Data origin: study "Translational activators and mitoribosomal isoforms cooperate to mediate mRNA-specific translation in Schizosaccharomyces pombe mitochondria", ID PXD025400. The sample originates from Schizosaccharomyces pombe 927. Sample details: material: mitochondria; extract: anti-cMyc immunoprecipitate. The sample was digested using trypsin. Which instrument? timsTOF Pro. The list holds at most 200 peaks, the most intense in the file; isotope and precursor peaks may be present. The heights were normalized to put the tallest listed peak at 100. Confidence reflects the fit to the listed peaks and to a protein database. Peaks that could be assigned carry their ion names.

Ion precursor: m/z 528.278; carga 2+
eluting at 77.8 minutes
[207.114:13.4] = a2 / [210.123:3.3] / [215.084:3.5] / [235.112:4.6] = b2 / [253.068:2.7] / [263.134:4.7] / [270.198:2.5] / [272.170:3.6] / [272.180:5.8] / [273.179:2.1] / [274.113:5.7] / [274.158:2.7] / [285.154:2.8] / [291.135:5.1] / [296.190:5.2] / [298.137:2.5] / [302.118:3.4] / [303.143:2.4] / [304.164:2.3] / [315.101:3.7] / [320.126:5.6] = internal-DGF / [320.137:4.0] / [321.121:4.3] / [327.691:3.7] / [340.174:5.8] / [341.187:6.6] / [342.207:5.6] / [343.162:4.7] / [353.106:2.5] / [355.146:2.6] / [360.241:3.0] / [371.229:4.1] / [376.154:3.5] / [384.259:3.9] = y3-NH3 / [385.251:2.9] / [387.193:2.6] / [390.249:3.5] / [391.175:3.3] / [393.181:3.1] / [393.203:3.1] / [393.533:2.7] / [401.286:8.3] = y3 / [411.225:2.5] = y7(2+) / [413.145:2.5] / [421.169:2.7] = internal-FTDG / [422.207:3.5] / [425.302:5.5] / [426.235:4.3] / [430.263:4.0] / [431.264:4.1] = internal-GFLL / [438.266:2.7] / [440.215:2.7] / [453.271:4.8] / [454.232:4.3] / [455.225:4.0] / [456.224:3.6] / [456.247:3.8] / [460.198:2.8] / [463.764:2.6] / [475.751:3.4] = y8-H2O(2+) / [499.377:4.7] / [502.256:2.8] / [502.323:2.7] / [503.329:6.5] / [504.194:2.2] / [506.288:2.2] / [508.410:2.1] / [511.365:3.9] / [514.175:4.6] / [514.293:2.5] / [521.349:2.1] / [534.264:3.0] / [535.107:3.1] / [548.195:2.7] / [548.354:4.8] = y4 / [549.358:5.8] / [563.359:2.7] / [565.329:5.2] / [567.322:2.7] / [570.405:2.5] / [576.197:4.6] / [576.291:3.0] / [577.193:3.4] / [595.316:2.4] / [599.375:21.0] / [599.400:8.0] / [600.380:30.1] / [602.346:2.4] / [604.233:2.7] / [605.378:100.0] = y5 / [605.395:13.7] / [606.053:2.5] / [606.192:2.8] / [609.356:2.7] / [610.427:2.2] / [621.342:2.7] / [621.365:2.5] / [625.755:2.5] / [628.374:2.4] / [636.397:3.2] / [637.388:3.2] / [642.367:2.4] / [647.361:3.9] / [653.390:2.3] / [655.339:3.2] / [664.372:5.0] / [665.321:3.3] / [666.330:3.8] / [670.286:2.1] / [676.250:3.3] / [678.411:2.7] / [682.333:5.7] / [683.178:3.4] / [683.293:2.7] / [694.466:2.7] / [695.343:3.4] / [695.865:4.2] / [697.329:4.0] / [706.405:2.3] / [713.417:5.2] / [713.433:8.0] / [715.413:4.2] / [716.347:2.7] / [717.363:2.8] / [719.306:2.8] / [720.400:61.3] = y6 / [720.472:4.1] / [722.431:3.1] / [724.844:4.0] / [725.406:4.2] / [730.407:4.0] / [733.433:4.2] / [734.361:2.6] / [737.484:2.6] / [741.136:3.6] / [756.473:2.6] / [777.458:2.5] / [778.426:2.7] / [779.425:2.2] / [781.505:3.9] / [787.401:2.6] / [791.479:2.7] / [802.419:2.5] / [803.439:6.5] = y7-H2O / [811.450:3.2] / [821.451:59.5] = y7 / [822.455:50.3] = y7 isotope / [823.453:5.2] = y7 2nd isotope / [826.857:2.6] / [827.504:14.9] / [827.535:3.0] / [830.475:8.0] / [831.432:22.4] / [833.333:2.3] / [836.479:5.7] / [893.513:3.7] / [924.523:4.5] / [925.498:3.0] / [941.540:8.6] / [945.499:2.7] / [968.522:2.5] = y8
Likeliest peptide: SFTDGFLLR 99%
PTMs: none | Monoisotopic mass: 1054.5447 Da | Bonds covered: 6 of 8 | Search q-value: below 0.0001 | Species: Schizosaccharomyces pombe | Order not fixed by the main ion series: L7-R9
Probable second peptide in the scan: IDLNPLELK/2 at m/z 527.81, with b4 at 456.247; y4 at 502.323; y5 at 599.375; y6 at 713.417